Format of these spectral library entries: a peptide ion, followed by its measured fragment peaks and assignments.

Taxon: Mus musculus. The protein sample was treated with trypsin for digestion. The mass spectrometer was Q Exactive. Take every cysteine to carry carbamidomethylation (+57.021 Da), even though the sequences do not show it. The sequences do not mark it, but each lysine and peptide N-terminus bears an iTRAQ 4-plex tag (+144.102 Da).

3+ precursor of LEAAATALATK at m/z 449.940
102.055 3 [imm. E], 110.071 8, 120.081 28, 127.086 3, 130.065 5, 136.076 12, 145.108 20 [whole tag], 145.113 4,
155.081 8 [int. AT-H2O], 157.134 9 [int. AL-CO], 158.092 7, 159.092 5, 163.118 4, 169.133 2, 173.055 2, 173.092 3 [int. AT],
175.119 28, 185.128 4 [int. AL], 197.128 3, 226.118 2, 228.181 9, 229.101 5, 230.075 4, 230.199 4 [a1],
233.165 10, 246.131 5, 246.193 4, 247.135 6, 258.193 7 [b1], 261.159 3, 274.127 2, 275.131 2,
276.132 4, 286.150 2, 288.080 16, 291.215 100 [y1], 301.200 4, 303.178 2, 308.173 2, 328.198 4,
331.172 3, 334.190 3, 340.204 2, 342.196 10, 345.224 3, 348.236 2, 351.202 3, 359.241 3 [a2],
360.236 2, 363.717 7, 366.202 2, 374.251 6 [y2-H2O], 377.715 2, 378.247 19, 384.237 3, 386.214 8,
387.235 11 [b2], 388.233 4, 392.263 44 [y2], 400.707 4, 402.245 6, 403.279 2, 405.257 4, 413.260 3,
414.284 2, 415.175 2, 419.274 3, 428.261 2, 430.278 2 [a3], 431.273 18, 432.201 6, 443.275 4,
445.289 13 [y3-H2O], 458.274 34 [b3], 458.310 2, 461.232 12, 461.296 2, 463.300 50 [y3], 477.315 2, 501.315 3 [a4],
508.248 5, 527.301 3, 529.310 49 [b4], 533.249 6, 558.373 3 [y4-H2O], 572.314 8, 576.383 12 [y4], 600.348 31 [b5],
606.248 11, 646.334 2, 647.421 3 [y5], 657.368 4, 663.379 2, 682.383 3, 683.385 49 [b6-H2O], 701.396 9 [b6],
703.356 14, 754.425 11 [b7-H2O], 772.433 3 [b7], 800.409 4
Reliability: 0.99

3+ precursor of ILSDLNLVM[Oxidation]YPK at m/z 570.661
101.071 6, 102.055 5, 104.053 4 [imm. M], 110.071 29, 120.081 64, 130.065 4, 133.043 4, 136.076 32 [imm. Y],
145.108 36 [whole tag], 145.114 4, 158.092 4, 159.092 15, 163.118 5, 165.102 9, 166.086 8, 167.093 10,
169.134 7, 175.119 25, 183.113 5, 197.129 7, 201.123 4, 212.103 6, 219.113 5, 228.134 5,
228.182 10, 230.198 10 [a1], 244.178 4, 246.156 5, 258.193 25 [b1], 259.153 5, 276.134 21, 283.111 9,
291.215 66 [y1], 301.200 6, 302.149 6, 322.187 11, 330.145 12, 347.171 13, 348.236 4, 357.261 8,
358.265 9, 359.241 7, 370.257 4 [y2-H2O], 371.278 10 [b2], 378.247 16, 386.254 6, 386.289 4, 388.268 100 [y2],
403.193 6, 404.235 6, 404.299 17, 405.260 7, 414.284 6, 440.298 12 [b3-H2O], 443.354 6, 449.284 4,
455.282 4, 457.289 7, 457.334 6, 458.270 5, 458.311 12 [b3], 470.347 5, 471.349 21, 491.332 6,
506.274 5, 512.298 6, 516.278 6, 526.296 5, 528.328 13, 545.322 5, 551.332 13 [y3], 561.318 5,
573.337 52 [b4], 577.310 6, 582.837 4, 587.862 4, 588.360 7, 634.368 13 [y4-CH4SO], 658.407 4, 660.379 9,
661.383 9, 663.351 7, 670.391 5, 671.393 6, 672.403 9, 686.421 25 [b5], 688.401 4, 689.406 6,
698.367 15 [y4], 706.350 5, 720.369 13, 741.325 5, 755.443 4, 772.472 6 [a6], 782.943 8, 797.436 4 [y5],
800.464 66 [b6], 802.482 4, 902.526 13, 913.550 16 [b7]
Reliability: 0.99

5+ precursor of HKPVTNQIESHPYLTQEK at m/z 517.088
101.071 17 [imm. Q], 102.055 7 [imm. E], 110.071 74 [imm. H], 129.066 6, 136.076 10 [imm. Y], 145.108 16 [whole tag], 145.113 7, 169.134 7 [int. PV-CO],
175.119 17, 179.093 5, 197.103 14 [int. SH-CO], 197.129 9 [int. PV], 201.627 8 [y2-H2O++], 225.098 15 [int. SH], 228.181 9, 233.128 57 [int. PY-CO],
235.119 9 [int. HP], 241.082 6, 257.143 5, 261.123 32 [int. PY], 265.656 13 [y3-H2O++], 277.686 15 [b2++], 282.170 5 [b1], 286.146 9,
289.211 5, 291.215 100 [y1], 301.199 18, 318.120 7, 336.130 13 [int. ESH-H2O], 354.141 13 [int. ESH], 361.750 21, 374.207 7 [int. PYL],
375.747 31 [b4++], 402.247 51 [y2-H2O], 402.290 10, 410.264 15, 417.266 23 [b5-H2O++], 420.258 71 [y2], 426.272 10 [b5++], 439.230 6,
457.247 12, 460.782 6, 474.781 5 [b6-NH3++], 482.784 8, 483.292 25 [b6++], 483.785 55, 491.806 19, 505.617 6,
511.291 13, 511.621 18, 513.279 9, 514.949 5, 515.283 7, 520.623 6 [b11+++], 520.953 11, 530.308 11 [y3-H2O],
531.290 72 [y3-NH3], 533.329 8, 533.822 10, 538.809 10 [b7-NH3++], 546.818 7, 547.322 35 [b7++], 547.817 41, 552.363 6,
554.366 24 [b2], 570.301 7, 588.311 10, 596.318 7, 597.996 13, 598.328 19, 603.865 8 [b8++], 604.360 11,
607.660 5, 614.327 6, 627.274 7, 649.365 8 [y4], 668.385 14 [b9++], 668.882 21 [b9++ isotope], 694.385 6, 694.879 7,
702.896 13 [b10-H2O++], 703.391 20 [b10-NH3++], 711.902 11 [b10++], 712.397 18 [b10++ isotope], 742.302 6, 750.489 7 [b4], 757.923 6, 766.432 7,
766.930 11, 771.921 9 [b11-NH3++], 780.927 7, 810.380 6, 822.462 8, 833.525 5 [b5-H2O], 889.369 14, 965.578 5 [b6],
966.565 8, 987.530 5, 1005.544 6 [y7-NH3], 1022.566 9 [y7]
Reliability: 0.99

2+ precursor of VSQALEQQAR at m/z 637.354
101.071 3 [imm. Q], 110.071 7, 112.087 3 [imm. R-NH3], 120.081 3, 136.076 3, 144.106 3, 145.108 55 [whole tag], 145.114 8,
149.607 3, 149.616 8, 149.639 9, 149.649 6, 149.659 3, 156.077 8, 158.092 10 [y1-NH3], 163.118 8,
175.119 58 [y1], 178.210 6, 216.097 7 [int. SQ], 216.182 17 [a1], 228.183 3, 229.129 5 [y2-NH3], 232.141 8, 239.114 3,
240.098 7, 244.178 14 [b1], 246.156 7 [y2], 257.124 4 [int. QQ], 276.150 9, 287.135 6 [int. SQA], 291.215 27, 314.171 3 [int. ALE],
331.209 5 [b2], 348.237 4, 351.129 3, 357.189 3 [y3-NH3], 360.200 4, 361.184 6, 362.201 5, 364.198 3,
368.156 3, 374.216 3 [y3], 374.252 8, 388.268 6, 400.217 3 [int. SQAL], 404.299 3, 409.214 2, 418.212 3,
422.253 3, 431.274 7 [a3], 441.257 5 [b3-H2O], 450.211 2, 459.268 15 [b3], 463.228 3, 467.236 3, 480.259 10,
481.243 4, 484.266 3 [y4-H2O], 485.249 3 [y4-NH3], 493.244 3, 502.273 20 [y4], 502.312 4 [a4], 513.281 2 [b4-NH3], 516.228 3,
517.235 4, 530.306 28 [b4], 544.358 9, 546.277 5, 570.289 5, 577.312 19, 581.239 3, 592.360 7,
605.322 18, 620.317 29, 628.346 2 [prec-H2O++], 628.842 5 [prec-NH3++], 631.314 11 [y5], 643.388 9 [b5], 666.288 4, 692.374 10,
723.309 5, 744.399 25 [y6], 760.429 3, 772.431 9 [b6], 798.411 3 [y7-NH3], 815.439 24 [y7], 847.465 4, 894.474 3,
925.487 3 [y8-H2O], 926.470 9 [y8-NH3], 943.494 14 [y8], 978.500 3, 995.485 3, 1013.502 6 [y9-NH3], 1030.527 100 [y9], 1047.534 3,
1065.536 15, 1111.589 3, 1112.571 6, 1129.595 69
Reliability: 0.99

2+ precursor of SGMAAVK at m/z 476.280
101.088 2, 104.053 3 [imm. M], 110.071 18, 120.081 5, 136.076 3, 140.032 12, 144.106 3, 145.108 24 [whole tag],
145.114 3, 147.113 2, 158.092 3, 163.119 16, 168.027 3, 169.133 3, 175.119 11, 188.151 3,
197.128 2, 204.145 6 [a1], 207.138 4, 210.041 3, 228.182 6, 229.141 14, 230.197 2, 231.147 4,
232.141 10 [b1], 246.156 2, 246.194 4, 255.145 2, 259.152 2, 260.106 5 [int. GMA], 260.136 4, 270.654 2,
274.121 3 [int. MAA], 274.189 2 [y1-NH3], 276.101 6, 289.163 7 [b2], 289.213 2, 290.212 2, 291.215 100 [y1], 292.199 2,
301.199 3, 302.117 2, 303.148 2, 306.196 2, 314.213 6, 328.210 4, 329.128 2, 331.143 4 [int. GMAA],
331.175 3, 332.179 4, 342.177 4, 344.206 7, 347.138 7, 348.236 2, 360.237 2, 362.252 3,
370.222 2, 373.153 3, 378.247 2, 382.712 2, 387.721 2, 390.181 2, 390.283 35 [y2], 392.209 19 [a3],
400.165 3, 400.194 2, 402.245 2, 412.273 4, 418.175 7, 418.206 4, 420.203 21 [b3], 422.243 2,
429.258 5, 438.284 4, 459.269 3, 461.321 24 [y3], 463.246 4 [a4], 467.275 2 [prec-H2O++], 491.241 28 [b4], 503.295 2,
513.278 2, 531.289 3, 532.358 20 [y4], 534.284 2 [a5], 537.244 3, 562.278 24 [b5], 568.296 2, 569.323 3,
627.417 3, 655.413 3, 656.369 3, 661.346 5 [b6], 663.399 5 [y5], 670.373 3, 679.357 4, 699.377 3,
720.420 12 [y6], 789.438 5, 806.445 2, 807.452 46
Reliability: 0.99